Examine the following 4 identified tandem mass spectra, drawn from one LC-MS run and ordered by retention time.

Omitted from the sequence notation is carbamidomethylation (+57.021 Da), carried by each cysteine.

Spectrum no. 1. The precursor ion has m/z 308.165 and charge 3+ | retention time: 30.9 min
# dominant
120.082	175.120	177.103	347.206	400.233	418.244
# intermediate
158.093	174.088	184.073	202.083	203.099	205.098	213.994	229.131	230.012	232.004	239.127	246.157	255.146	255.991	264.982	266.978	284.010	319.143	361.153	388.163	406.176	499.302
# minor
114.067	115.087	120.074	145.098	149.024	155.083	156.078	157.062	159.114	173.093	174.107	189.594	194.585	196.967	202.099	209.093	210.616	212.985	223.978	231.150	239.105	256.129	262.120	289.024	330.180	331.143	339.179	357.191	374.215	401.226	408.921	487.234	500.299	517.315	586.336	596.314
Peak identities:
mz,ion
418.244,y4
177.103,a2
347.206,y3
120.082,immonium F
175.120,y1
400.233,y4-H2O
246.157,y2
205.098,b2
202.083,internal NS
229.131,y2-NH3
388.163,b4-H2O
184.073,internal NS-H2O
158.093,y1-NH3
406.176,b4
499.302,y5-H2O
174.088,internal NS-CO
319.143,b3
173.093,internal AT
145.098,internal AT-CO
262.120,internal FN
330.180,y3-NH3
586.336,y6-H2O
517.315,y5
155.083,internal AT-H2O
174.107,y3++
487.234,b5-H2O
Top hit: GFNSVATAR
How sure: 0.99
Intensity explained: 69%
Cleavages seen: 7 of 8
Measured neutral mass: 921.473 Da

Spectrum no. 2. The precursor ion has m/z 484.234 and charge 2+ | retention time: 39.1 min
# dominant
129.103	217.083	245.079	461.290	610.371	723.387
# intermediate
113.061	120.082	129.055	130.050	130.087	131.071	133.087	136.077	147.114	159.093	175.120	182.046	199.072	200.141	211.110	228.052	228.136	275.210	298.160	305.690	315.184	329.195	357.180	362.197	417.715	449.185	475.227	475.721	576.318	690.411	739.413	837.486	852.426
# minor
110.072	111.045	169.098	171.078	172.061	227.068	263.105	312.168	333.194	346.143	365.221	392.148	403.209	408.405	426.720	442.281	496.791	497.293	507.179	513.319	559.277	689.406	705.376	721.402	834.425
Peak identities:
mz,ion
723.387,y5
217.083,a2
245.079,b2
461.290,y3
129.103,y1-H2O
576.318,y4
159.093,immonium W
120.082,immonium F
417.715,y6-H2O++
315.184,internal WK
362.197,y5++
275.210,y2
852.426,y6
147.114,y1
475.721,prec-NH3++
130.087,y1-NH3
228.052,b2-NH3
449.185,internal FDW
475.227,prec-H2O++
426.720,y6++
507.179,b4
263.105,internal FD
705.376,y5-H2O
227.068,b2-H2O
834.425,y6-H2O
392.148,b3
Top hit: N[+0.9840]EFDWKK
How sure: 0.99
Intensity explained: 58%
Cleavages seen: 6 of 6
Measured neutral mass: 966.453 Da

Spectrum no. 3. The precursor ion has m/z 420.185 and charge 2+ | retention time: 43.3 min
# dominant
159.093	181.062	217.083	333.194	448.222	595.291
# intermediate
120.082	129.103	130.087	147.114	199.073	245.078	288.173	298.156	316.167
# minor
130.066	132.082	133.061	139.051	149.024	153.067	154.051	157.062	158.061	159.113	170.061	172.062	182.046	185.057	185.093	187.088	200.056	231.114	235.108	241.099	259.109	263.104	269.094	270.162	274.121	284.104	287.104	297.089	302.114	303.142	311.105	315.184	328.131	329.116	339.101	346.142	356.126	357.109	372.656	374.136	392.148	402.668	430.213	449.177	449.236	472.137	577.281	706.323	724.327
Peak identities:
mz,ion
333.194,y2
217.083,a2
595.291,y4
159.093,immonium W
448.222,y3
245.078,b2
147.114,y1
120.082,immonium F
316.167,y2-NH3
130.087,y1-NH3
129.103,y1-H2O
315.184,y2-H2O
263.104,internal FD
274.121,internal DW-CO
706.323,y5-H2O
577.281,y4-H2O
430.213,y3-H2O
302.114,internal DW
374.136,b3-H2O
235.108,internal FD-CO
392.148,b3
Top hit: N[+0.9840]EFDWK
How sure: 0.99
Intensity explained: 69%
Cleavages seen: 4 of 5
Measured neutral mass: 838.355 Da

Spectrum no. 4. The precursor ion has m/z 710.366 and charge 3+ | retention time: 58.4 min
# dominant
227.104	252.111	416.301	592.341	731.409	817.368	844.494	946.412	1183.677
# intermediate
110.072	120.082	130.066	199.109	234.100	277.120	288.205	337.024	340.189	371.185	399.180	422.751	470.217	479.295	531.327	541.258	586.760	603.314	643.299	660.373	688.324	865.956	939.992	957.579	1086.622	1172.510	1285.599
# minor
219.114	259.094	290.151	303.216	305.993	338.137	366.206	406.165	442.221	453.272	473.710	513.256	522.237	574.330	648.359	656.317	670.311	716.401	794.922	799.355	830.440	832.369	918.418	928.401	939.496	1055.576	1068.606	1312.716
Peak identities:
mz,ion
731.409,y6
946.412,b9
844.494,y7
416.301,y3
592.341,y10++
1183.677,y10
227.104,internal EP
252.111,b3
817.368,b8
541.258,b6
660.373,y5
957.579,y8
1172.510,b11
688.324,b7
340.189,internal PEL
470.217,b5
120.082,immonium F
399.180,b4
531.327,y4
110.072,immonium H
199.109,internal EP-CO
371.185,a4
1086.622,y9
422.751,y7++
1285.599,b12
586.760,b11++
643.299,b12++
234.100,b3-H2O
479.295,y8++
277.120,internal FE
865.956,y15++
939.992,y16++ isotope
830.440,y14++
366.206,y6++
442.221,a5
406.165,internal FEE
939.496,y16++
473.710,b9++
1312.716,y11
928.401,b9-H2O
799.355,b8-H2O
303.216,y2
794.922,y13++
918.418,a9
219.114,internal FA
670.311,b7-H2O
522.237,b10++
290.151,internal FAA
1068.606,y9-H2O
259.094,internal EE
453.272,internal PELL
Top hit: GGHFAAFEEPELLAQ[+0.9840]DIRK
How sure: 0.99
Intensity explained: 91%
Cleavages seen: 15 of 18
Measured neutral mass: 2128.076 Da

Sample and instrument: This sample is of Homo sapiens origin. Digested with trypsin. Fragmentation mode: HCD.